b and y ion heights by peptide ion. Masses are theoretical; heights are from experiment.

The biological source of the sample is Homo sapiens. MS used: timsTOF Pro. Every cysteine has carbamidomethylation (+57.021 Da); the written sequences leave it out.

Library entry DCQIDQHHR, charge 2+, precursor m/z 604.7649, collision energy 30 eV
276.065	43	b2
312.178	100	y2
404.123	19	b3
449.237	65	y3
517.208	50	b4
577.295	60	y4
632.234	13	b5
692.322	46	y5
760.293	51	b6
805.406	18	y6
897.352	38	b7
933.465	54	y7
1034.411	47	b8

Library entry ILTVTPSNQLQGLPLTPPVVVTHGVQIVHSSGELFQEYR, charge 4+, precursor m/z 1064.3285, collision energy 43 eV
227.175	50	b2
328.223	45	b3
427.292	57	b4
528.339	98	b5
625.392	55	b6
676.815	38	y11++
712.424	58	b7
742.352	25	y5
855.436	42	y6
954.525	30	b9
993.495	60	y17++
1067.609	59	b10
1093.553	92	y19++
1128.532	21	y9
1215.564	25	y10
1252.690	29	b12
1289.674	64	y23++
1340.198	55	y24++
1352.623	25	y11
1365.774	100	b13
1445.266	72	y26++
1676.958	28	b16

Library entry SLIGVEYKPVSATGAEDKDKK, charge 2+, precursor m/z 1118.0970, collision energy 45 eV
275.208	76	y2
371.229	100	b4
470.297	59	b5
518.330	97	y4
599.340	60	b6
762.403	29	b7
890.458	47	y8
1149.575	13	y11
1345.696	40	y13

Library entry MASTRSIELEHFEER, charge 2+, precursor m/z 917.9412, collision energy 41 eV
717.331	40	y5
747.382	100	b7
846.374	25	y6
876.424	84	b8
959.458	35	y7
989.508	44	b9
1088.501	8	y8
1118.551	54	b10